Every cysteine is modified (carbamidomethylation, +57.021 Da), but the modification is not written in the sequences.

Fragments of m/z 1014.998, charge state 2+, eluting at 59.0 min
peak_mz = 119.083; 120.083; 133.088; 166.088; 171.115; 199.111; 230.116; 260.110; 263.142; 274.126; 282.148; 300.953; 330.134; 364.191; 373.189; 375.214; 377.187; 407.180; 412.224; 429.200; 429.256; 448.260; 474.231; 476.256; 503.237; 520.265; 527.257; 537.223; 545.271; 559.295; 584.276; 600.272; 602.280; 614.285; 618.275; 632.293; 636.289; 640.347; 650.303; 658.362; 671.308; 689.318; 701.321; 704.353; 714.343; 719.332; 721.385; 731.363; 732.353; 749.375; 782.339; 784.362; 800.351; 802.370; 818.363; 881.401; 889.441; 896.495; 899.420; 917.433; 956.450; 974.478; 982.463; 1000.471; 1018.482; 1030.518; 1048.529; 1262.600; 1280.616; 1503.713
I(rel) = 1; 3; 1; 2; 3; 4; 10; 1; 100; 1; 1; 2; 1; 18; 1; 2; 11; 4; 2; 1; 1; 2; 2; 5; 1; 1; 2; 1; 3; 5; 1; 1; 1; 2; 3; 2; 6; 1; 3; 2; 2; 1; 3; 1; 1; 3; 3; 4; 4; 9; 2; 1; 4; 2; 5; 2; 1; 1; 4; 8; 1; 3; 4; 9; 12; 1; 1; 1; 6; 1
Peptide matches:
1) TQFVCIPTTSGTGSEVTPF: 99%
Calculated monoisotopic mass: 2027.9510 Da
Explained intensity: 64%
Cleavages seen: 9 of 18
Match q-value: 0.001
Cleavage: one end was not made by the enzyme
What each peak is: F immonium (120.08), y1 (166.09), int. PT-CO (171.12), int. PT (199.11), b2 (230.12), int. VC (260.11), y2 (263.14), int. CI (274.13), y3 (364.19), b3 (377.19), int. FVC (407.18), a4 (448.26), b4 (476.26), int. FVCI (520.27), b5-H2O (618.28), b5 (636.29), b6-H2O (731.36), b6-NH3 (732.35), b6 (749.38), b9-H2O (1030.52), b9 (1048.53), y13-H2O (1262.60), y13 (1280.62)

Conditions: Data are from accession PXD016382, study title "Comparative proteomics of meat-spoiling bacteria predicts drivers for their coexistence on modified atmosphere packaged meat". Recorded for this sample: material: bacterial cells; medium: meat simulation medium; time: exponential growth phase. Enzyme used for proteolysis: trypsin. Acquisition details: instrument Q Exactive HF-X, fragmentation HCD.